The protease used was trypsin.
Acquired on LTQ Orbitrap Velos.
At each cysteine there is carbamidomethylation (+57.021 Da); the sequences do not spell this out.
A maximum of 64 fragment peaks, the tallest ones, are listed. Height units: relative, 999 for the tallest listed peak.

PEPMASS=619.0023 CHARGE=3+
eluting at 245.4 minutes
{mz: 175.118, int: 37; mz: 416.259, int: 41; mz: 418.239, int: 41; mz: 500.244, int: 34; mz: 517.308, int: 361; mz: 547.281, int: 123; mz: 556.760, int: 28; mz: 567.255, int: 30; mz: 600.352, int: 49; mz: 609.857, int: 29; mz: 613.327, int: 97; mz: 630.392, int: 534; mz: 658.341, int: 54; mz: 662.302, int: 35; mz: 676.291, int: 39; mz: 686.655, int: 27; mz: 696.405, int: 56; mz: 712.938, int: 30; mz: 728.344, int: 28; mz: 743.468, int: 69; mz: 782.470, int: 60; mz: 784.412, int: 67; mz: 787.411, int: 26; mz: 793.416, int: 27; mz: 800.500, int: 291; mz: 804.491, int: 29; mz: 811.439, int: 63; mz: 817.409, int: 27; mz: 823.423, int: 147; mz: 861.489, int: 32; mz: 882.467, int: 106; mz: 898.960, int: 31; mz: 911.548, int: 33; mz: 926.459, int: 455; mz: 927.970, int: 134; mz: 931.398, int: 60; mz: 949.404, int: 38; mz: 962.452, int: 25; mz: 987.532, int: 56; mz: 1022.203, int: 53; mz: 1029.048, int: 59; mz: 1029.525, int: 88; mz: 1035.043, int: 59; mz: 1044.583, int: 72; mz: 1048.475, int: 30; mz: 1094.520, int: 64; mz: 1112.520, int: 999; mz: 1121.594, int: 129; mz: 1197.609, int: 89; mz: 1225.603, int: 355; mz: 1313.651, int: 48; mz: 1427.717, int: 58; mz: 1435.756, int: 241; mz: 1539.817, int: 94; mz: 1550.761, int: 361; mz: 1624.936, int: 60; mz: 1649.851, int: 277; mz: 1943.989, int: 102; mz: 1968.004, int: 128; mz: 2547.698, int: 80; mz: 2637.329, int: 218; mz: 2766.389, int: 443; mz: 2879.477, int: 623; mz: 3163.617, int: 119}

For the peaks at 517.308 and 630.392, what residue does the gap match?
The spacing comes out at 113.084. That corresponds to leucine or isoleucine (L/I), residue mass 113.084.

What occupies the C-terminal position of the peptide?
Arginine, symbol R.

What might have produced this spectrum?
DDLRLPTDEGLLTQIR (confidence 99%)

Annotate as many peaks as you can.
175.118: y1
416.259: y3
517.308: y4
630.392: y5
743.468: y6
800.500: y7
1044.583: y9
1624.936: y14
500.244: b4
613.327: b5
811.439: b7
926.459: b8
1112.520: b10
556.760: b10^2
1225.603: b11
784.412: b14^2
911.548: y8-H2O
861.489: y15-H2O^2
793.416: b7-H2O
1094.520: b10-H2O
1550.761: b14-NH3
1197.609: a11

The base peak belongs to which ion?
It is b10 at m/z 1112.520: the first 10 residues (DDLRLPTDEG), charge 1+.